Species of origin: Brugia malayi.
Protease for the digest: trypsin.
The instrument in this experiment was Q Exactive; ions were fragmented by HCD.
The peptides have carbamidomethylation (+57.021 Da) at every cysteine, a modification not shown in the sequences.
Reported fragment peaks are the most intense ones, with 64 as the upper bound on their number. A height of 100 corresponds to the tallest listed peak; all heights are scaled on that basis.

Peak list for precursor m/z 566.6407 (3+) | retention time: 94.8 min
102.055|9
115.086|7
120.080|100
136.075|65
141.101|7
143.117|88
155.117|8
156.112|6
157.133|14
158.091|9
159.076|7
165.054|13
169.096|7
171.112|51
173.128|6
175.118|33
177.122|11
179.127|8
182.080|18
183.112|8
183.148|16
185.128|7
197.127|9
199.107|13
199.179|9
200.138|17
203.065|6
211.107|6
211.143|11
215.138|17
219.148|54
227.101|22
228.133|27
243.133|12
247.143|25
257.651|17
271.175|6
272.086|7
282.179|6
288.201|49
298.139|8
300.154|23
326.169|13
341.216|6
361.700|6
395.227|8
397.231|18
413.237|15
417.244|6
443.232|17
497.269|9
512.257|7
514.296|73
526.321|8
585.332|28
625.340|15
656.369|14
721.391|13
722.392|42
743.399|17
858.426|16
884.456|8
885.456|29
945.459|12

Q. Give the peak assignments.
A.
- 175.118: y1 +R
- 288.201: y2 +I
- 417.244: y3 +E
- 514.296: y4 +P
- 257.651: y4^2+
- 585.332: y5 +A
- 656.369: y6 +A
- 743.399: y7 +S
- 858.426: y8 +D
- 945.459: y9 +S
- 171.112: b2 +GL
- 300.154: b3 +E
- 413.237: b4 +L
- 526.321: b5 +I
- 158.091: y1-NH3
- 271.175: y2-NH3
- 497.269: y4-NH3
- 395.227: b4-H2O
- 143.117: a2
- 298.139: internal APE
- 341.216: internal LIN
- 102.055: Imm-E

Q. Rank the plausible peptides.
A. GLELINLSDSAAPEIR (prob. 0.99)